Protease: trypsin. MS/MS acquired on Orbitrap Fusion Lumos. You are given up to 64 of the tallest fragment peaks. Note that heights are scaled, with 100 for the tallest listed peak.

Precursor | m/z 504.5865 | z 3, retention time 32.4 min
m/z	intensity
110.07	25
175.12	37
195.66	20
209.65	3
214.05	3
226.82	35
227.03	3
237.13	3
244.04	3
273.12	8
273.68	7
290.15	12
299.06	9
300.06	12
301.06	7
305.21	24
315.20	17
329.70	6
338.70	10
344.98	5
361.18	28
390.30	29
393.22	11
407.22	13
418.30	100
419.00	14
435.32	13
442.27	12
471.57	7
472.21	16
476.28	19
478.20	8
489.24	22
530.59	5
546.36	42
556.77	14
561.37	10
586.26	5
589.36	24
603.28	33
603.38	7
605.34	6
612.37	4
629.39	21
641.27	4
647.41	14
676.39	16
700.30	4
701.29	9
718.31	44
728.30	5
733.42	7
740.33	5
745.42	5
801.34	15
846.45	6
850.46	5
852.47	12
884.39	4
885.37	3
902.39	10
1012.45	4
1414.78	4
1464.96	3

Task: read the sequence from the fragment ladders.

For precursor m/z 504.5865 and charge 3+: neutral mass 1510.738 Da.

y series (read from the C-terminus; start 19.018, water plus a proton):
y1 175.12: +156.10 = R
y2 290.15: +115.03 = D
y3 361.18: +71.03 = A
y4 489.24: +128.06 = Q
y5 603.28: +114.04 = N
y6 718.31: +115.03 = D
Step from the final y ion to the whole peptide (MH+): 793.43 = an unassigned stretch

b ions in order from the N-terminus, measured from a proton (1.007):
b1 418.30: +417.29 = L/I with the terminal +304.21
b2 546.36: +128.06 = Q
b3 647.41: +101.05 = T

Across the two ladders, b 647.41 to the complement of y 718.31: 147.03 = M(+15.99)

The match is the peptide (tmtpro)-IQTM(ox)DNQADR. Its calculated mass is 1510.737 Da. The mass differences alone cannot distinguish L from I.

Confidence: high, 99%
Peak identities: 175.12 -> y1 | 290.15 -> y2 | 361.18 -> y3 | 489.24 -> y4 | 603.28 -> y5 | 718.31 -> y6 | 418.30 -> b1 | 546.36 -> b2 | 647.41 -> b3 | 273.12 -> y2-NH3 | 472.21 -> y4-NH3 | 586.26 -> y5-NH3 | 700.30 -> y6-H2O | 701.29 -> y6-NH3 | 801.34 -> y7-CH4SO | 902.39 -> y8-CH4SO | 629.39 -> b3-H2O | 390.30 -> a1 | 305.21 -> whole tag